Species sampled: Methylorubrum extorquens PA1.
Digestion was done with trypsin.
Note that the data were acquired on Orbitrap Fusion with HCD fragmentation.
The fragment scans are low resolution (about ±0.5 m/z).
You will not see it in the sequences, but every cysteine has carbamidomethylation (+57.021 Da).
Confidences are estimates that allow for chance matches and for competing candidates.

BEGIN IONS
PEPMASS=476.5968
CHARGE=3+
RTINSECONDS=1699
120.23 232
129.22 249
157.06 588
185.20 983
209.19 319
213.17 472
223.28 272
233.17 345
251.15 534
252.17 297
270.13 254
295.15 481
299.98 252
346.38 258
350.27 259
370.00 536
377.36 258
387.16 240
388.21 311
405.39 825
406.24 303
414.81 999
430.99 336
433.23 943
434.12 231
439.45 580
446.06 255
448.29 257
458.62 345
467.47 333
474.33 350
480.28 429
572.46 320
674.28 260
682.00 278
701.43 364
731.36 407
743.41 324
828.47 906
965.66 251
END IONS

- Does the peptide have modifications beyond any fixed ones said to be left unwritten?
  No.

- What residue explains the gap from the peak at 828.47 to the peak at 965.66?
  They sit 137.19 apart, and that matches histidine (H) (residue mass 137.06).

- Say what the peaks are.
  y4 = 474.33 | y6 +AE = 674.28 | y7 +G = 731.36 | y8 +P = 828.47 | y8 2+ = 414.81 | y9 +H = 965.66 | b2 +LV = 213.17 | b3 +H = 350.27 | b6 3+ +IHP = 233.17 | y1-H2O = 157.06 | b4-H2O 2+ = 223.28 | a2 = 185.20

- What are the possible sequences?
  LVHIHPGAEELGR, 99%

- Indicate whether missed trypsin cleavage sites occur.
  None present.

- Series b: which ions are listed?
  b2, b3 and b6.

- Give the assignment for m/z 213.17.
  m/z 213.17: b2, the first 2 residues (LV), charge 1+.